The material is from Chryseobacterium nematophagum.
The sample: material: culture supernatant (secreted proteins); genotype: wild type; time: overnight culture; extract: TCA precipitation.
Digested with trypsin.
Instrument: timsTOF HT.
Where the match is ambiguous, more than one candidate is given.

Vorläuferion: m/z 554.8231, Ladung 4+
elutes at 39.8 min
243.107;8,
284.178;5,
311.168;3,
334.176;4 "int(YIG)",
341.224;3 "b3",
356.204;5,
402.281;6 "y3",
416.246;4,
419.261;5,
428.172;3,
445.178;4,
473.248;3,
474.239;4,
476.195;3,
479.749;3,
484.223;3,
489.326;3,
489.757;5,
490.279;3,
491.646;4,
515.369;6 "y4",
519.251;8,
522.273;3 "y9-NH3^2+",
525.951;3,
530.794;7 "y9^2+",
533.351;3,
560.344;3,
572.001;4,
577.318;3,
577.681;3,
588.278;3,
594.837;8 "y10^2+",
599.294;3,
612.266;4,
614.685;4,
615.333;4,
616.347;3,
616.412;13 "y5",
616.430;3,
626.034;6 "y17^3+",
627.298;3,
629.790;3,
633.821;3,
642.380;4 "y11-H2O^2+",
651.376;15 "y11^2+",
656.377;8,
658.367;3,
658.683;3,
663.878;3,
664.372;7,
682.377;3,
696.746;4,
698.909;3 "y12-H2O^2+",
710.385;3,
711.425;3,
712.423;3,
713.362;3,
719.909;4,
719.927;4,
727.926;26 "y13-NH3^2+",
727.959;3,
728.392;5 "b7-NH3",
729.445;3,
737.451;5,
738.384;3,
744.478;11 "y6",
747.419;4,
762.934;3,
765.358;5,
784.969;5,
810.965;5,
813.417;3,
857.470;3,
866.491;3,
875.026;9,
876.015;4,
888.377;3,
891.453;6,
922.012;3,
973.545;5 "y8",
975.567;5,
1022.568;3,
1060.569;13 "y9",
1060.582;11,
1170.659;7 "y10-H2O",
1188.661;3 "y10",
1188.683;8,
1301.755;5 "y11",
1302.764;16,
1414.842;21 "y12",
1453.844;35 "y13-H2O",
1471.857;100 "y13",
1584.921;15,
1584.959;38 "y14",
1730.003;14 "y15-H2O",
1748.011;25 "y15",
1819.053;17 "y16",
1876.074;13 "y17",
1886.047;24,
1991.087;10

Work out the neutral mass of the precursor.
Neutral mass: 2215.263 Da; formula: (m/z − 1.00728) × 4.

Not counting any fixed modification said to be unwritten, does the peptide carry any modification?
Negative.

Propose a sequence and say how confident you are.
- LINGAYIGILKSNDQTIVRK - near certain

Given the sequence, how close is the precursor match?
That is an error of -2.5 ppm, since the calculated m/z is 554.8245.